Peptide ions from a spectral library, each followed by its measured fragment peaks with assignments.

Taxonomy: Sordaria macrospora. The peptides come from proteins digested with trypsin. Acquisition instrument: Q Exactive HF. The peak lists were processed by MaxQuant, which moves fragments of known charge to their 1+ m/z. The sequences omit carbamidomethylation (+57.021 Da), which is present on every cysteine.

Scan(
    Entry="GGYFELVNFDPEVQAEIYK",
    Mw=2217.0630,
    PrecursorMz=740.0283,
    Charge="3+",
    x=[175.1203, 185.1651, 199.1082, 214.1191, 215.1407, 227.1035, 228.1332, 234.1239, 243.1339, 245.0944, 262.1199, 263.1384, 277.1190, 278.1142, 283.1419, 310.1772, 311.1342, 326.1696, 329.1471, 346.1738, 377.1462, 390.2003, 397.1868, 423.2582, 425.1816, 454.2305, 476.2121, 488.7314, 503.2335, 525.2614, 526.2250, 552.3057, 554.2239, 589.2897, 623.3453, 639.3191, 654.3080, 667.3064, 704.3603, 709.8685, 710.3870, 731.3822, 733.3904, 734.3749, 751.4030, 763.4844, 766.3798, 767.3932, 850.4687, 863.4561, 961.4823, 977.4553, 979.5151, 1076.5656, 1101.4968, 1191.5782, 1203.5569, 1214.5321, 1231.5507, 1350.6226, 1378.6213, 1435.6417, 1490.7692, 1614.8571],
    i=[5, 5, 13, 12, 5, 22, 7, 11, 6, 6, 15, 17, 14, 19, 6, 18, 5, 8, 7, 5, 17, 8, 7, 9, 6, 7, 5, 5, 5, 5, 7, 6, 12, 6, 21, 6, 17, 14, 10, 11, 7, 6, 6, 12, 28, 5, 7, 9, 32, 8, 6, 13, 14, 100, 6, 8, 60, 5, 84, 26, 20, 68, 9, 10],
    assignment=["", "", "", "", "", "", "", "", "", "", "", "", "", "b3", "", "y2", "QAE-H2O internal", "PEV internal", "QAE internal", "", "NFD internal", "FEL internal", "a4", "y3", "b4", "PEVQ internal", "VNFD internal", "", "", "", "", "y4", "b5", "", "y5", "a6", "PEVQAE internal", "b6", "", "", "", "", "y6-H2O", "y6-NH3", "y6", "", "b7", "y13-H2O²⁺", "y7", "", "y8-H2O", "", "y8", "y9", "", "y10", "", "", "", "b12-H2O", "", "", "", ""]
)
ID confidence: firm

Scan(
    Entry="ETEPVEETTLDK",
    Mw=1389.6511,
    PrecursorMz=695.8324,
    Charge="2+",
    x=[101.0715, 102.0556, 114.0553, 120.0813, 129.1025, 130.0499, 130.0868, 140.0707, 147.1131, 167.0813, 169.1338, 175.1195, 181.0971, 185.0923, 195.0766, 197.1287, 203.1029, 209.0925, 213.0873, 227.1027, 229.1182, 231.0982, 242.1136, 259.0925, 262.1402, 280.1656, 296.1249, 313.1495, 314.1348, 322.1877, 323.1906, 324.1208, 326.1719, 342.1296, 360.1414, 375.2223, 425.1660, 437.2122, 438.2187, 439.1822, 443.1766, 455.2154, 476.2722, 485.3419, 510.2565, 538.2536, 556.2669, 577.3192, 639.2977, 657.3089, 678.2965, 688.3476, 706.3640, 752.3835, 817.3953, 835.4056, 885.4270, 934.4752, 1013.5099, 1031.5264, 1077.5627, 1142.5482, 1148.6063, 1160.5664],
    i=[2, 18, 2, 3, 11, 3, 2, 5, 6, 4, 27, 5, 2, 10, 20, 10, 8, 4, 27, 5, 3, 7, 7, 2, 11, 2, 4, 2, 3, 21, 25, 5, 8, 10, 3, 4, 2, 4, 5, 2, 2, 5, 6, 2, 2, 4, 3, 13, 4, 2, 2, 2, 15, 2, 7, 39, 4, 13, 7, 100, 3, 2, 2, 5],
    assignment=["", "a1", "", "", "y1-H2O", "", "y1-NH3", "", "y1", "", "PV-CO internal", "", "", "", "", "PV internal", "a2", "EP-H2O internal", "b2-H2O", "EP internal", "VE internal", "b2", "", "EE internal", "y2", "", "", "", "", "", "", "", "EPV internal", "b3-H2O", "b3", "y3", "", "", "", "b4-H2O", "", "EPVE internal", "y4", "", "", "b5-H2O", "b5", "y5", "", "PVEETT internal", "", "y6-H2O", "y6", "", "y7-H2O", "y7", "", "y8", "y9-H2O", "y9", "", "", "", "y10"]
)
ID confidence: firm